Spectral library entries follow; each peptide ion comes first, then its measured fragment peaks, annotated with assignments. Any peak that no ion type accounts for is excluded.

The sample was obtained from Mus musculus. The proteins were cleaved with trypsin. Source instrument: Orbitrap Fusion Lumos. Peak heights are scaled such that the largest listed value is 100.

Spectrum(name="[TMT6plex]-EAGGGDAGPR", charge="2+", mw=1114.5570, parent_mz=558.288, ms2=[(155.082, 2, "internal GP"), (157.109, 2, "y1-H2O"), (158.093, 11, "y1-NH3"), (175.120, 30, "y1"), (230.171, 29, "cleaved tag"), (255.146, 28, "y2-NH3"), (272.173, 4, "y2"), (312.168, 14, "y3-NH3"), (329.194, 4, "y3"), (331.219, 13, "a1"), (359.214, 21, "b1"), (383.205, 10, "y4-NH3"), (400.231, 100, "y4"), (402.256, 4, "a2"), (430.251, 9, "b2"), (487.273, 6, "b3"), (498.232, 4, "y5-NH3"), (544.294, 5, "b4"), (601.315, 7, "b5"), (686.323, 6, "y8"), (716.343, 61, "b6"), (740.336, 2, "y9-NH3"), (757.360, 17, "y9"), (759.384, 3, "a7"), (787.380, 11, "b7"), (844.401, 15, "b8")])
Estimated probability: 0.99